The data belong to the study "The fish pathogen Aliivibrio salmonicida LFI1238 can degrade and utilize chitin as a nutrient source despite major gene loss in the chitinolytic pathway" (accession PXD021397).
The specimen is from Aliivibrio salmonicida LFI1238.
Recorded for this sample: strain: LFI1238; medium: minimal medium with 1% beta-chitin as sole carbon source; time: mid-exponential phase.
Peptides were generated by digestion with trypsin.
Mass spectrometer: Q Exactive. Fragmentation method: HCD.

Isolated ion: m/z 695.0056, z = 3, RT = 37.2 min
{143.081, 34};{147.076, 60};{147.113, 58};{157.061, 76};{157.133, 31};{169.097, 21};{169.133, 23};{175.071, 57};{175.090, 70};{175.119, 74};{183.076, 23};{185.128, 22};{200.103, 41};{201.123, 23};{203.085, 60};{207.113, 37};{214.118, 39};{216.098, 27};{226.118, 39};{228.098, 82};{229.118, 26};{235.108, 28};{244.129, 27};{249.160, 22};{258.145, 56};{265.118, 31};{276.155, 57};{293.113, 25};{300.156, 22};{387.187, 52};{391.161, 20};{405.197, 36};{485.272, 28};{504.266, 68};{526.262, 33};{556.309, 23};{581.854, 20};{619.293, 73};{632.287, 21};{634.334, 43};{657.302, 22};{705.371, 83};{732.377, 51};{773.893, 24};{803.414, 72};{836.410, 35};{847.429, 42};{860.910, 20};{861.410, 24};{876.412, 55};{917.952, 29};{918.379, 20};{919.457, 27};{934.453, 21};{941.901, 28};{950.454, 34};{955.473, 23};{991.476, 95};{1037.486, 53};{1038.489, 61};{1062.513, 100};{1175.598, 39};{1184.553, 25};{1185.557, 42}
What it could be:
- SSAGSFGADKLAGMAIDVEEK - confident, 99%
Modified residues: none
Molecular formula: C88H143N23O33S
Theoretical neutral mass: 2081.9939 Da
Precursor error: +0.5 ppm
Bonds covered: 15 of 20
Measured neutral mass: 2081.995 Da
Order taken from the database: G4-S5, G7-K10
Assignments: {"147.08": "a2", "147.11": "y1", "157.06": "b2-H2O", "157.13": "LA-CO internal", "175.07": "b2", "175.09": "MA-CO internal", "185.13": "LA internal", "201.12": "ID-CO internal", "203.09": "MA internal", "207.11": "SF-CO internal", "216.10": "SAG internal", "228.10": "b3-H2O", "229.12": "ID internal", "235.11": "SF internal", "244.13": "DK internal", "258.15": "y2-H2O", "276.16": "y2", "300.16": "AID internal", "387.19": "y3-H2O", "391.16": "FGAD internal", "405.20": "y3", "504.27": "y4", "619.29": "y5", "632.29": "b14-NH3++", "732.38": "y6", "773.89": "y15++", "803.41": "y7", "847.43": "y16++", "919.46": "y18++", "934.45": "y8", "991.48": "y9", "1062.51": "y10", "1175.60": "y11"}